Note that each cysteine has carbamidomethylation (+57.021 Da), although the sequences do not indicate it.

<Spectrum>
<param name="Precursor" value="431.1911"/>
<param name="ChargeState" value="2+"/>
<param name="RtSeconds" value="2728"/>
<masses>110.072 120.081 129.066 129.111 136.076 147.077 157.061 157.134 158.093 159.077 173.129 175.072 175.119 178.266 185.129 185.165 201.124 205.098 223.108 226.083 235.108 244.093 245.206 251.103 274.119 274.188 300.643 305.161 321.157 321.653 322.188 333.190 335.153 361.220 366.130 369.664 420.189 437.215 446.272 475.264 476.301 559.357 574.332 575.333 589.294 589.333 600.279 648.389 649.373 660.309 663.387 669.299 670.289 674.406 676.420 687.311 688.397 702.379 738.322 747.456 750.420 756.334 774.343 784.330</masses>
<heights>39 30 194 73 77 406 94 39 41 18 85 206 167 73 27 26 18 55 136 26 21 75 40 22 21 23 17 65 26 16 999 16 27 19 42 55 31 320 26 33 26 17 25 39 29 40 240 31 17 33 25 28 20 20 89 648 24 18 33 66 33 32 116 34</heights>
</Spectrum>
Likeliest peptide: SSSYDFR (confidence 0.99)
Modifications: none; Calculated monoisotopic mass: 860.3664 Da; Precursor mass error: +1.4 ppm; Bond coverage: 6 of 6; Source protein: DNA gyrase subunit A (gyrA, Q2K8E2); Taxon: Rhizobium etli
Peak annotations: y1 at 175.119 | y2 at 322.188 | y3 at 437.215 | y4 at 600.279 | y4 2+ at 300.643 | y5 at 687.311 | y6 at 774.343 | b2 at 175.072 | y1-NH3 at 158.093 | y2-NH3 at 305.161 | y3-NH3 at 420.189 | y5-H2O at 669.299 | y5-NH3 at 670.289 | y5-H2O 2+ at 335.153 | y6-H2O at 756.334 | b2-H2O at 157.061 | b3-H2O at 244.093 | a2 at 147.077 | int SY-CO at 223.108 | int SY at 251.103 | int SYD at 366.130 | imm F at 120.081 | imm Y at 136.076

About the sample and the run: Sample organism: Rhizobium etli CFN 42. The digesting enzyme was trypsin. Precursors were fragmented using HCD; instrument: LTQ.